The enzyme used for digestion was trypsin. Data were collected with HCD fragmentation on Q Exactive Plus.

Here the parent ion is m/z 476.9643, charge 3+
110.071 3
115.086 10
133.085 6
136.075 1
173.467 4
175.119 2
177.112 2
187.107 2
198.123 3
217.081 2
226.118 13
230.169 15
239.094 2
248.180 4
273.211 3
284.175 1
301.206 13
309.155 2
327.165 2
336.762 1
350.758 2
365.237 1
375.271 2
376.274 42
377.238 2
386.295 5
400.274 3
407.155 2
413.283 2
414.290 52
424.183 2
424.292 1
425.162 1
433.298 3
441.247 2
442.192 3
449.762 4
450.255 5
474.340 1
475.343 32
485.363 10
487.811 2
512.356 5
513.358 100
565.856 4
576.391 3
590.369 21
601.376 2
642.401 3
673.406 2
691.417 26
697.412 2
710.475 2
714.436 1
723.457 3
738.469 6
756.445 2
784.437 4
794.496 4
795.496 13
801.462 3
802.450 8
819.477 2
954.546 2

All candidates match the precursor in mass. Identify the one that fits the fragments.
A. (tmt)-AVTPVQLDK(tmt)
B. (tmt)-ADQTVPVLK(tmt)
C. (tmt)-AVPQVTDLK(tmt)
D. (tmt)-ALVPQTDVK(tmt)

D
Matched b and y ions by option: 3 for A, 2 for B, 3 for C and 10 for D.

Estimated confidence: confident
Interpreted peaks: {"y1": 376.274, "y2": 475.343, "y3": 590.369, "y4": 691.417, "y5": 819.477, "b1": 301.206, "b2": 414.290, "b3": 513.358, "b5": 738.469, "b7": 954.546, "y4-H2O": 673.406, "y5-H2O": 801.462, "y5-NH3": 802.450, "y6-H2O 2+": 449.762, "y6-NH3 2+": 450.255, "a1": 273.211, "a2": 386.295, "a3": 485.363, "a5": 710.475, "internal PQ-CO": 198.123, "internal TD": 217.081, "internal PQ": 226.118, "internal PQT-H2O": 309.155, "internal PQT": 327.165, "internal PQTD": 442.192, "whole tag": 230.169}